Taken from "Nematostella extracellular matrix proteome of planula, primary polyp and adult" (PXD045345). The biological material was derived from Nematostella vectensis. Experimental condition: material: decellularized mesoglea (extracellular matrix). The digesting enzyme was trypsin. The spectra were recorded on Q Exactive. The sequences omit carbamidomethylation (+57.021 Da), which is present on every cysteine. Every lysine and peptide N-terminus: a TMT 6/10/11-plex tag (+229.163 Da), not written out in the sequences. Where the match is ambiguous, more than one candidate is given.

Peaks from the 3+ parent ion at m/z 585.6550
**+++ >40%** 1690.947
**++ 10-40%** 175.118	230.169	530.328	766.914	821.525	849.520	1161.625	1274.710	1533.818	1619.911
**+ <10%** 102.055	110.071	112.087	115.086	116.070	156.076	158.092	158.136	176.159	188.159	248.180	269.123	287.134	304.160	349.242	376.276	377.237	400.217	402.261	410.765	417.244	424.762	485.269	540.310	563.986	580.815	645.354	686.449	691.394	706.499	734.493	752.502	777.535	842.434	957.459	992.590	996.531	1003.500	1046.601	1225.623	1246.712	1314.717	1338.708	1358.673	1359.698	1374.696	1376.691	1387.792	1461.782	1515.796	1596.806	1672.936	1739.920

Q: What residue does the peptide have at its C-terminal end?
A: Arginine, written R.

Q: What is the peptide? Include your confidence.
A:
* FKDM(ox)NDIIER (99%)

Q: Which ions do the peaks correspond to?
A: 175.118 [y1]; 304.160 [y2]; 417.244 [y3]; 530.328 [y4]; 645.354 [y5]; 377.237 [b1]; 734.493 [b2]; 849.520 [b3]; 1225.623 [b6]; 1338.708 [b7]; 158.092 [y1-NH3]; 287.134 [y2-NH3]; 400.217 [y3-NH3]; 842.434 [y7-CH4SO]; 957.459 [y8-CH4SO]; 1314.717 [y9-CH4SO]; 1046.601 [b5-CH4SO]; 1161.625 [b6-CH4SO]; 1274.710 [b7-CH4SO]; 1387.792 [b8-CH4SO]; 349.242 [a1]; 706.499 [a2]; 821.525 [a3]; 102.055 [imm. E]; 112.087 [imm. R-NH3]; 230.169 [cleaved tag]

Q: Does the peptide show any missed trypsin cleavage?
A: 1 missed, following K2.

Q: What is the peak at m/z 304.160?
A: Ion y2 is the peak at m/z 304.160: the last 2 residues (ER), charge 1+.